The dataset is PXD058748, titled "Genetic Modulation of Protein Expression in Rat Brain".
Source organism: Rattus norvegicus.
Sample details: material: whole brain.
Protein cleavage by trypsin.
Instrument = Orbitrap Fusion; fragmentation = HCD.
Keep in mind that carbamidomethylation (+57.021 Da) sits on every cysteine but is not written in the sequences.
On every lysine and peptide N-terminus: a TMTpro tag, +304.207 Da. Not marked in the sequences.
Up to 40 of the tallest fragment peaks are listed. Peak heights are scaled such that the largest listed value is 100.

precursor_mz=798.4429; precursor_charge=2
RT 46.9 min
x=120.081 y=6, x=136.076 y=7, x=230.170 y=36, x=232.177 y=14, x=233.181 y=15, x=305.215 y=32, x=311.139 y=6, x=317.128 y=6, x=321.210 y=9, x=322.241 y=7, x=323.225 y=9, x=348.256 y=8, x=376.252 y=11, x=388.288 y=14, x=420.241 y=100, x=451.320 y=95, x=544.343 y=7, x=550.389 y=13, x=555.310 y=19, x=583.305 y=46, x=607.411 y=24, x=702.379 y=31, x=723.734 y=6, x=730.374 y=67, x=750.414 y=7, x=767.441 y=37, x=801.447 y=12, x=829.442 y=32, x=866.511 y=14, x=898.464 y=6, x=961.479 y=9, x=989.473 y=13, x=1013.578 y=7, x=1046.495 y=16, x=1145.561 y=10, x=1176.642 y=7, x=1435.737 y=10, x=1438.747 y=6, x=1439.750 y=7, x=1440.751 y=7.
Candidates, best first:
- DYFVCGVK, probability 0.99
Elemental formula: C61[13C]14H116N12[15N]4O19S
Calculated mass: 1594.8674 Da
Precursor error: +2.4 ppm
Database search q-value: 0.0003
Observed mass: 1594.871 Da
Assignments: Imm-F at 120.08, Imm-Y at 136.08, intact tag at 305.22, internal YF at 311.14, internal VCG at 317.13, b1 at 420.24, y1 at 451.32, y2 at 550.39, a2 at 555.31, b2 at 583.31, y3 at 607.41, a3 at 702.38, b3 at 730.37, y4-17 at 750.41, y4 at 767.44, a4 at 801.45, b4 at 829.44, y5 at 866.51, a5 at 961.48, b5 at 989.47, y6 at 1013.58, b6 at 1046.50, b7 at 1145.56, y7 at 1176.64